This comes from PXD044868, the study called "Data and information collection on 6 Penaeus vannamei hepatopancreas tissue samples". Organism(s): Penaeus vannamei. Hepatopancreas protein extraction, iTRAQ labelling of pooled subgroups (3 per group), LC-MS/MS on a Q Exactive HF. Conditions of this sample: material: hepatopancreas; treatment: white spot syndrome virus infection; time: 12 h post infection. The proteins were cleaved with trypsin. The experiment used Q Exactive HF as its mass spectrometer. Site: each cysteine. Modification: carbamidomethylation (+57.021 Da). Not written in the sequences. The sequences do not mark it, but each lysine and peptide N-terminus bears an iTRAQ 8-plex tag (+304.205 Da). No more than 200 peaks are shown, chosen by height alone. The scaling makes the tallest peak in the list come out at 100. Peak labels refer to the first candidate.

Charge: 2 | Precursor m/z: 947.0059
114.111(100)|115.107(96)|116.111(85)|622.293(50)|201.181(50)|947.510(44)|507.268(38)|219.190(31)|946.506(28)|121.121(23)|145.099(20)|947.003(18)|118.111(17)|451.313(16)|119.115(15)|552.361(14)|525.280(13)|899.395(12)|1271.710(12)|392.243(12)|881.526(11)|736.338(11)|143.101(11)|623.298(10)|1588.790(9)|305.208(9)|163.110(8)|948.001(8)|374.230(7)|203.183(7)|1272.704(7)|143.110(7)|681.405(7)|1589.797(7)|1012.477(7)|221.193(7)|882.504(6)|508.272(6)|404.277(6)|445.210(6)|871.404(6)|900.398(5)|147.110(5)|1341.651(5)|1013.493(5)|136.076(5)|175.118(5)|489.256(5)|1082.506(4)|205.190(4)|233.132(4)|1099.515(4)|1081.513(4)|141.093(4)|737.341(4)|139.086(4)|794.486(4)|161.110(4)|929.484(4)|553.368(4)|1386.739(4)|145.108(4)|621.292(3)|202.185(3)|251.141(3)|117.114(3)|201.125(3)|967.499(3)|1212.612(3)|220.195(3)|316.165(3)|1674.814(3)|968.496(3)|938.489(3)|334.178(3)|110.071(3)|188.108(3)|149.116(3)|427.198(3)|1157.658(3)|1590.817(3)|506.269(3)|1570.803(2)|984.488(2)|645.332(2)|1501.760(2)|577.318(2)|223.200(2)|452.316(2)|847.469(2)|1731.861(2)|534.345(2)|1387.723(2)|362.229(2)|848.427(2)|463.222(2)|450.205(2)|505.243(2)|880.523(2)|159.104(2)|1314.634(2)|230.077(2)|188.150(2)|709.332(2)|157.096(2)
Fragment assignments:
451.313  y1
552.361  y2
681.405  y3
794.486  y4
881.526  y5
1157.658  y7
1271.710  y8
1386.739  y9
1501.760  y10
392.243  b1
507.268  b2
622.293  b3
736.338  b4
899.395  b5
1012.477  b6
1099.515  b7
1212.612  b8
1341.651  b9
534.345  y2-18
489.256  b2-18
1081.513  b7-18
1082.506  b7-17
871.404  a5
984.488  a6
938.489  parent-17^2
947.003  parent^2
230.077  N(+0.98)N internal
136.076  immonium Y
114.111  reporter ion
115.107  reporter ion
116.111  reporter ion
117.114  reporter ion
118.111  reporter ion
119.115  reporter ion
121.121  reporter ion
452.316  y1 isotope
508.272  b2 isotope
553.368  y2 isotope
623.298  b3 isotope
737.341  b4 isotope
900.398  b5 isotope
1272.704  y8 isotope
Best match: SDN(+0.98)NYISLETK (0.99)
Intensity explained: 61%
Bonds covered: 10 of 10
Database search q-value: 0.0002
Source protein: Uncharacterized protein (C7M84_006139, A0A3R7P4Q2)
Precursor neutral mass: 1891.997 Da